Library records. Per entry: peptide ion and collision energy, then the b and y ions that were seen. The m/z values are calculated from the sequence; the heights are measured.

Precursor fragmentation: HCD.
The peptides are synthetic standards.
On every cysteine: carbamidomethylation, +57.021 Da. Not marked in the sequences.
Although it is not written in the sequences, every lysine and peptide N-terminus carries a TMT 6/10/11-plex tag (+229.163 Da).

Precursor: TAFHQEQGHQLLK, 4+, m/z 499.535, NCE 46
mz = 331.218 | I = 0.31 | id = b1
mz = 343.695 | I = 0.15 | id = b4^2+
mz = 376.276 | I = 0.74 | id = y1
mz = 402.255 | I = 0.87 | id = b2
mz = 407.724 | I = 0.28 | id = b5^2+
mz = 422.546 | I = 0.01 | id = b9^3+
mz = 472.245 | I = 0.20 | id = b6^2+
mz = 489.360 | I = 0.66 | id = y2
mz = 536.275 | I = 0.08 | id = b7^2+
mz = 549.323 | I = 1.00 | id = b3
mz = 564.785 | I = 0.10 | id = b8^2+
mz = 602.444 | I = 0.26 | id = y3
mz = 633.315 | I = 0.01 | id = b9^2+
mz = 686.382 | I = 0.32 | id = b4
mz = 730.502 | I = 0.08 | id = y4
mz = 814.441 | I = 0.06 | id = b5
mz = 943.484 | I = 0.05 | id = b6
mz = 1071.542 | I = 0.03 | id = b7
mz = 1128.564 | I = 0.03 | id = b8

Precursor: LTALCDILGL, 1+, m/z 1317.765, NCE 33
mz = 343.254 | I = 0.20 | id = b1
mz = 444.302 | I = 0.20 | id = b2
mz = 515.339 | I = 0.34 | id = b3
mz = 628.423 | I = 0.27 | id = b4
mz = 788.454 | I = 0.11 | id = b5
mz = 903.481 | I = 1.00 | id = b6
mz = 1016.565 | I = 0.31 | id = b7
mz = 1129.649 | I = 0.17 | id = b8
mz = 1186.670 | I = 0.06 | id = b9

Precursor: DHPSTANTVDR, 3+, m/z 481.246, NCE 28
mz = 175.119 | I = 0.13 | id = y1
mz = 241.632 | I = 0.08 | id = b2^2+
mz = 290.146 | I = 0.03 | id = y2
mz = 333.674 | I = 0.16 | id = b4^2+
mz = 345.197 | I = 0.14 | id = b1
mz = 384.198 | I = 0.07 | id = b5^2+
mz = 389.214 | I = 0.07 | id = y3
mz = 419.716 | I = 0.07 | id = b6^2+
mz = 480.741 | I = 0.49 | id = y9^2+
mz = 482.256 | I = 1.00 | id = b2
mz = 490.262 | I = 0.10 | id = y4
mz = 527.262 | I = 0.03 | id = b8^2+
mz = 604.305 | I = 0.21 | id = y5
mz = 675.342 | I = 0.17 | id = y6
mz = 776.390 | I = 0.24 | id = y7
mz = 863.422 | I = 0.23 | id = y8
mz = 960.474 | I = 0.05 | id = y9

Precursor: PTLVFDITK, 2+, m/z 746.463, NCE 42
mz = 327.223 | I = 0.03 | id = b1
mz = 376.276 | I = 0.75 | id = y1
mz = 428.271 | I = 0.97 | id = b2
mz = 477.323 | I = 0.58 | id = y2
mz = 541.355 | I = 1.00 | id = b3
mz = 590.407 | I = 0.71 | id = y3
mz = 640.423 | I = 0.59 | id = b4
mz = 705.434 | I = 0.25 | id = y4
mz = 787.492 | I = 0.13 | id = b5
mz = 852.503 | I = 0.33 | id = y5
mz = 902.518 | I = 0.68 | id = b6
mz = 951.571 | I = 0.14 | id = y6
mz = 1015.603 | I = 0.10 | id = b7
mz = 1064.655 | I = 0.06 | id = y7
mz = 1116.650 | I = 0.03 | id = b8
mz = 1165.703 | I = 0.03 | id = y8

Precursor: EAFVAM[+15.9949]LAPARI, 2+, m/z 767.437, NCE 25
mz = 359.213 | I = 1.00 | id = b1
mz = 430.250 | I = 0.58 | id = b2
mz = 456.293 | I = 0.79 | id = y4
mz = 527.330 | I = 0.25 | id = y5
mz = 577.318 | I = 0.40 | id = b3
mz = 640.414 | I = 0.10 | id = y6
mz = 676.387 | I = 0.48 | id = b4
mz = 701.889 | I = 0.76 | id = b11^2+
mz = 747.424 | I = 0.20 | id = b5
mz = 787.449 | I = 0.08 | id = y7
mz = 858.487 | I = 0.24 | id = y8
mz = 894.459 | I = 0.17 | id = b6
mz = 957.555 | I = 0.10 | id = y9
mz = 1007.543 | I = 0.12 | id = b7
mz = 1078.580 | I = 0.51 | id = b8
mz = 1104.623 | I = 0.14 | id = y10
mz = 1175.661 | I = 0.19 | id = y11

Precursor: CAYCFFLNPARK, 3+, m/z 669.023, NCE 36
mz = 350.737 | I = 0.18 | id = y4^2+
mz = 376.276 | I = 0.61 | id = y1
mz = 390.201 | I = 0.32 | id = b1
mz = 461.238 | I = 0.41 | id = b2
mz = 611.369 | I = 0.11 | id = y8^2+
mz = 624.301 | I = 0.40 | id = b3
mz = 691.384 | I = 0.13 | id = y9^2+
mz = 700.467 | I = 0.38 | id = y4
mz = 784.332 | I = 0.79 | id = b4
mz = 808.434 | I = 0.52 | id = y11^2+
mz = 814.510 | I = 1.00 | id = y5
mz = 927.594 | I = 0.30 | id = y6
mz = 931.400 | I = 0.75 | id = b5
mz = 1074.662 | I = 0.17 | id = y7
mz = 1078.469 | I = 0.61 | id = b6
mz = 1191.553 | I = 0.22 | id = b7
mz = 1221.731 | I = 0.15 | id = y8
mz = 1305.596 | I = 0.27 | id = b8
mz = 1381.761 | I = 0.18 | id = y9

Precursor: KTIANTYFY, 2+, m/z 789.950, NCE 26
mz = 329.150 | I = 0.10 | id = y2
mz = 436.802 | I = 0.04 | id = b4^2+
mz = 492.213 | I = 0.01 | id = y3
mz = 493.824 | I = 0.07 | id = b5^2+
mz = 544.347 | I = 0.38 | id = b6^2+
mz = 587.428 | I = 0.02 | id = b1
mz = 625.879 | I = 1.00 | id = b7^2+
mz = 688.476 | I = 0.01 | id = b2
mz = 699.413 | I = 1.00 | id = b8^2+
mz = 801.560 | I = 0.04 | id = b3
mz = 872.597 | I = 0.04 | id = b4
mz = 986.640 | I = 0.05 | id = b5
mz = 1087.688 | I = 0.09 | id = b6
mz = 1250.751 | I = 0.12 | id = b7